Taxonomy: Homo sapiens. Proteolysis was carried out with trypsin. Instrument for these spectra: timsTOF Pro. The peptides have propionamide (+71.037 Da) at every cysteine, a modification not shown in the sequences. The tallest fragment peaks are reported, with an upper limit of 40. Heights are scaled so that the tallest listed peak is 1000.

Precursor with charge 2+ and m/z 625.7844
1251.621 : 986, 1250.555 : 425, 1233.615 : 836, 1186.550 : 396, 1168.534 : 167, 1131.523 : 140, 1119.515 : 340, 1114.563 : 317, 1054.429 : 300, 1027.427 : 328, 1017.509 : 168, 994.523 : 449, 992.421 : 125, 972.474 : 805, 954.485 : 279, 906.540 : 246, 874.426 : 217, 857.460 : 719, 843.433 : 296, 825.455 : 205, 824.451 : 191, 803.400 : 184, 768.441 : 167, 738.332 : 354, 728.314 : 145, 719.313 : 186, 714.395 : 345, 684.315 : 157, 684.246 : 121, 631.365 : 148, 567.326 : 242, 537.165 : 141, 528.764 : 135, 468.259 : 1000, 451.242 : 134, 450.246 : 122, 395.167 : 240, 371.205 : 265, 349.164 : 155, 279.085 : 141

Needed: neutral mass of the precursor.
Take the m/z, subtract 1.00728, multiply what remains by 2, and you get 1249.554 Da.

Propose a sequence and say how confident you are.
MM(ox)EEFVPHSK
Confidence: 90%
Lower-ranked matches: M(ox)MEEFVPHSK [5%]
The fragments leave the site open.

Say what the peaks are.
- y4, 468.259
- y8, 972.474
- precursor, 1250.555
- y6, 714.395
- y9, 1119.515
- y7, 843.433
- y8-H2O, 954.485
- y3, 371.205
- y5, 567.326
- b6-CH4SO, 719.313
- b2, 279.085
- b4, 537.165
- y4-H2O, 450.246
- b5, 684.246

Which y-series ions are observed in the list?
y3, y4, y5, y6, y7, y8 and y9.

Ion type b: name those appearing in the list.
b2, b4 and b5.